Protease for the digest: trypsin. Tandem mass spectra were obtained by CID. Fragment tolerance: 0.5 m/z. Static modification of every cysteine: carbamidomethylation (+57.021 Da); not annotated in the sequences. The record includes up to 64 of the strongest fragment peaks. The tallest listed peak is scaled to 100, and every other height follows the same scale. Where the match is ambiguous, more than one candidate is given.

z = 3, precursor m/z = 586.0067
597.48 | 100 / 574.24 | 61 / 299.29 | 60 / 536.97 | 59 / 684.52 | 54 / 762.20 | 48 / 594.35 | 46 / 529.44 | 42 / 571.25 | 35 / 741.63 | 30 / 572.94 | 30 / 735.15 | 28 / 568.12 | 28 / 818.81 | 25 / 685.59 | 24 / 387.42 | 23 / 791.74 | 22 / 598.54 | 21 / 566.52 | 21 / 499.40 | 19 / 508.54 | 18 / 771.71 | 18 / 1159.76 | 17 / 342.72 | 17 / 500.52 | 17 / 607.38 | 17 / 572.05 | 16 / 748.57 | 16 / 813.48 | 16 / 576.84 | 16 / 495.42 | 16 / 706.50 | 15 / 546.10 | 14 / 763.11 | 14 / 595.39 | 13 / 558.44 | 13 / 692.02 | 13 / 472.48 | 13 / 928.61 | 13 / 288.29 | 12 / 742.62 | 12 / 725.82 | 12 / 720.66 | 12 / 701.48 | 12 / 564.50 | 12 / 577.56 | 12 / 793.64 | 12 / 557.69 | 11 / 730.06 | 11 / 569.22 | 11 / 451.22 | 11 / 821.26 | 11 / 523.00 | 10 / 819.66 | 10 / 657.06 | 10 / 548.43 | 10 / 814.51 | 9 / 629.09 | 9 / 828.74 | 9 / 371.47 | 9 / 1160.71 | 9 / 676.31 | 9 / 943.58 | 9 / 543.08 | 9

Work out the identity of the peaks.
288.29: y2
387.42: y3
597.48: y5
684.52: y6
813.48: y7
928.61: y8
508.54: y9^2
299.29: b3
495.42: b5
594.35: b6
741.63: b7
371.47: b7^2
828.74: b8
943.58: b9
472.48: b9^2
536.97: b10^2
1159.76: b11
629.09: b12^2
735.15: b14^2
791.74: b15^2
577.56: b6-17
595.39: b6 isotope
598.54: y5 isotope
742.62: b7 isotope
1160.71: b11 isotope

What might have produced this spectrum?
KGIPVVFSDESPIVIR
Match confidence: high
Could also be: none close

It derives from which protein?
HesA/MoeB(Molybdopterin biosynthesis)/ThiF family protein (NWMN_1530, A0A0H3K8V9), residues 185 to 200.

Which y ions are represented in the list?
y2, y3, y5, y6, y7, y8 and y9.